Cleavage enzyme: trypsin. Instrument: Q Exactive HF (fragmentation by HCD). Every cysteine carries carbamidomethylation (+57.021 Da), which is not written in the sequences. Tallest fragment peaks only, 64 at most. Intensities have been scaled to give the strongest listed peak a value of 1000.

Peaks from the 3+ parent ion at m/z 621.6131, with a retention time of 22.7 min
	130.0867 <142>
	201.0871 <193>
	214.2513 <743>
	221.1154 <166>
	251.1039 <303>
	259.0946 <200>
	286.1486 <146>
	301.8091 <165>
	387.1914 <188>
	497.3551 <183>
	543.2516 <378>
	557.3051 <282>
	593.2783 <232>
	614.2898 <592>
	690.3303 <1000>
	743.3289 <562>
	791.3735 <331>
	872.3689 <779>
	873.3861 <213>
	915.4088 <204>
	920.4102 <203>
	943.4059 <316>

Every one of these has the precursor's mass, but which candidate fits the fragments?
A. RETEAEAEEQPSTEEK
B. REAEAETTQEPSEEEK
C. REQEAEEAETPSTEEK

C, peptide REQEAEEAETPSTEEK.

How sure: 0.99
Peak annotations: 690.3303 y6, 872.3689 b7, 614.2898 b5, 743.3289 b6, 543.2516 b4, 791.3735 y7, 943.4059 b8, 593.2783 y5, 915.4088 a8, 920.4102 y8, 201.0871 int(EA), 387.1914 y3-H2O, 286.1486 b2, 130.0867 y1-NH3